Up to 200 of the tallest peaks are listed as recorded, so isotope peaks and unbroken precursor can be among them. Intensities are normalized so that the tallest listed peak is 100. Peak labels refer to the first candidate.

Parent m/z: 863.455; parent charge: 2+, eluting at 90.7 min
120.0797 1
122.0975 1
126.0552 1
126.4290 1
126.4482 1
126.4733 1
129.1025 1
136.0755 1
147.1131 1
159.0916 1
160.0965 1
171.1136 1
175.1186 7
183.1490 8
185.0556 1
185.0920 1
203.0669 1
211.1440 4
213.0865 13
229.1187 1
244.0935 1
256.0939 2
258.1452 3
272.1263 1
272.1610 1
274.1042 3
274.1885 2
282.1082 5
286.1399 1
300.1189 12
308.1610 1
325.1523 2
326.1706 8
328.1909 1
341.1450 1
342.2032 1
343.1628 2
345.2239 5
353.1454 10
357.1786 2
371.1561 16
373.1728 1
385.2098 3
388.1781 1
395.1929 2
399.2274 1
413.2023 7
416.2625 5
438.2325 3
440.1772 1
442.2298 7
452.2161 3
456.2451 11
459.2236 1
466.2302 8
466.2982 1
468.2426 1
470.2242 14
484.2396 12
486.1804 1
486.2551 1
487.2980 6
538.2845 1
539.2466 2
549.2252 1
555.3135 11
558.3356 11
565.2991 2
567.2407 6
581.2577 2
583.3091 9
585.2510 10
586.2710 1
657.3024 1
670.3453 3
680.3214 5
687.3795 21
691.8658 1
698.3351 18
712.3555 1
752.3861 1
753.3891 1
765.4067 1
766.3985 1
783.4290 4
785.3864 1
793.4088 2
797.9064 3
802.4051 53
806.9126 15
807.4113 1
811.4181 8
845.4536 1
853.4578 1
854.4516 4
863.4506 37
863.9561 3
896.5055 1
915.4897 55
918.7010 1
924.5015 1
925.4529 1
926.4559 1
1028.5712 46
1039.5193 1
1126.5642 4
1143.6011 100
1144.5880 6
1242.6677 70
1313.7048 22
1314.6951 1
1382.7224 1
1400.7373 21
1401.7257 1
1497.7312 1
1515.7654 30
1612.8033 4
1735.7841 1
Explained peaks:
- 1143.6011: y11
- 1242.6677: y12
- 915.4897: y9
- 802.4051: y8
- 1028.5712: y10
- 863.4506: p(2+)
- 1515.7654: y15
- 1313.7048: y13
- 687.3795: y7
- 1400.7373: y14
- 698.3351: b7
- 371.1561: int. PDSA
- 806.9126: y16(2+)
- 470.2242: int. PDSAV
- 213.0865: int. PD
- 300.1189: int. PDS
- 484.2396: b5
- 555.3135: a6
- 558.3356: y6
- 456.2451: a5
- 585.2510: int. PDSAVD
- 583.3091: b6
- 183.1490: a2
- 326.1706: b3
- 466.2302: b5-H2O
- 811.4181: b8
- 413.2023: b4
- 175.1186: y1
- 487.2980: y5
- 416.2625: y4
- 282.1082: int. PDS-H2O
- 345.2239: y3
- 680.3214: b7-H2O
- 211.1440: b2
- 854.4516: p-H2O(2+)
- 1126.5642: y11-NH3
- 783.4290: a8
- 1612.8033: y16
- 670.3453: y7-NH3
- 863.9561: p(2+) 13C
- 797.9064: y16-H2O(2+)
- 274.1042: int. DSA
- 258.1452: int. SAV
- 385.2098: a4
- 395.1929: b4-H2O
- 565.2991: b6-H2O
- 343.1628: int. EAAA
- 274.1885: y2
- 256.0939: int. DSA-H2O
- 793.4088: b8-H2O
- 807.4113: y16(2+) 13C
- 1382.7224: y14-H2O
- 924.5015: b9
- 308.1610: b3-H2O
- 185.0920: int. PD-CO
- 373.1728: int. DSAV
- 342.2032: int. DLI
- 272.1263: int. EAA
- 896.5055: a9
- 691.8658: y14-H2O(2+)
- 185.0556: int. DS-H2O
- 286.1399: int. AVD
- 203.0669: int. DS
- 229.1187: int. DL
- 171.1136: int. AV
Suggested sequence: LPDSAVDLIDEAAAAVR
Confidence in the match: 99%
Alternatives: -
Chemical formula: C74H124N20O27
Monoisotopic mass: 1724.8945 Da
Explained intensity: 91%
Cleavages seen: 16 of 16
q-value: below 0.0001
Neutral mass: 1724.895 Da
Residues whose order the peaks leave open: none

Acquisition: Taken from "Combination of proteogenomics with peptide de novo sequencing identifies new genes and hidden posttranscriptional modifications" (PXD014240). Sample organism: Sordaria macrospora. Sample conditions: strain: R19027 (wild type); genotype: wild type; genome: PRJNA391581; material: mycelium; time: 7 days; medium: BMM liquid medium; method: trypsin digestion, pH 8. Protease used: trypsin.